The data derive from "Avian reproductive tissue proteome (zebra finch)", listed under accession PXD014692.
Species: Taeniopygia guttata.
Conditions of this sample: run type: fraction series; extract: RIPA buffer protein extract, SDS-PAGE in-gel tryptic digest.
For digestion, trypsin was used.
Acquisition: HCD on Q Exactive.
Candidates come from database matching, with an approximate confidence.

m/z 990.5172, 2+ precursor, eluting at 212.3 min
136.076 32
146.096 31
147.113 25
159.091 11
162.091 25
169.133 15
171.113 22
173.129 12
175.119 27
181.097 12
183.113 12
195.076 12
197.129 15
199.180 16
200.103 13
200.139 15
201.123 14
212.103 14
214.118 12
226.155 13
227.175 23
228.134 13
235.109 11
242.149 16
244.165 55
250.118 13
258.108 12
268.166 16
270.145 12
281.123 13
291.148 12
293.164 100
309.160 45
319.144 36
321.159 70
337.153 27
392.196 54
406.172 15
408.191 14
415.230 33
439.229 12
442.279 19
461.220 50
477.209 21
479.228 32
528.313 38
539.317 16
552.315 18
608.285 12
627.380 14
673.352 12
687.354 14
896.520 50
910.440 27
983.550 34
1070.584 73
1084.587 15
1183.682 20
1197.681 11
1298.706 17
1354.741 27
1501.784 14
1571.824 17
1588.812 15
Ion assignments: 136.076 [imm. Y]; 147.113 [y1+]; 250.118 [a2+]; 406.172 [b3+]; 673.352 [y5+]; 1084.587 [y9+]; 1197.681 [y10+]; 1298.706 [y11+]
Best hit: NYQEFTLANILYYSLK (0.90)
PTMs: none | Molecular formula: C94H138N20O27 | Calculated monoisotopic mass: 1979.0040 Da | Mass error: +8.0 ppm | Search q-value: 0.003 | Stretches of unproven order: N1-Q3, E4-F5, A8-L11, Y12-L15